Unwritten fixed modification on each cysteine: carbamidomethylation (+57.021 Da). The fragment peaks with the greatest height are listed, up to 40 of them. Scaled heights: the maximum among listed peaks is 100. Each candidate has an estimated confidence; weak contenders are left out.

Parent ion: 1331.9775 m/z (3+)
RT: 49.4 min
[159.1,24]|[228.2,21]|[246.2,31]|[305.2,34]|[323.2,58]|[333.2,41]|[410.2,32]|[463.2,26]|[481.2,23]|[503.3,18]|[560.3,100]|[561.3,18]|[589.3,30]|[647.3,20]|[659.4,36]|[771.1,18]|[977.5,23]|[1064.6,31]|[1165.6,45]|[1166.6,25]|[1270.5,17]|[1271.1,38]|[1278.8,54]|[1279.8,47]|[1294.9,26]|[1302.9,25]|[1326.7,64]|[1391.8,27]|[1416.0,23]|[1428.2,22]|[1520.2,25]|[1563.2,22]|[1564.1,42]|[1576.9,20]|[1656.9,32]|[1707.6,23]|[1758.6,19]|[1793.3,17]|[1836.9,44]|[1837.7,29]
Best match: NAHSATTWSGQYVGGAEARINTQW(+15.99)LLTSGTTEANAWK
Assignment confidence: 0.30
Neutral mass: 3992.911 Da
Ion assignments: 333.2: y2; 589.3: y5; 977.5: y9; 1064.6: y10; 1165.6: y11; 1278.8: y12; 1391.8: y13; 1520.2: y28^2+; 1563.2: y29^2+; 1793.3: y33^2+; 1270.5: y35^3+; 323.2: b3; 410.2: b4; 481.2: b5; 1576.9: y14-17; 305.2: b3-18; 463.2: b5-18; 159.1: Imm-W; 1166.6: y11 isotope; 1279.8: y12 isotope

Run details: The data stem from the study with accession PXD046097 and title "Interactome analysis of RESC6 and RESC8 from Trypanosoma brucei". The analysed material came from Trypanosoma brucei. Conditions of this sample: strain: procyclic form 29-13; material: mitochondrial extract; extract: streptavidin pulldown of biotinylated proteins; genotype: RESC8-TurboID, RESC14 RNAi. Protein cleavage by trypsin. The fragmentation method was HCD, and the measurements were made on Orbitrap Fusion Lumos. Expect fragment mass errors of up to 0.5 m/z.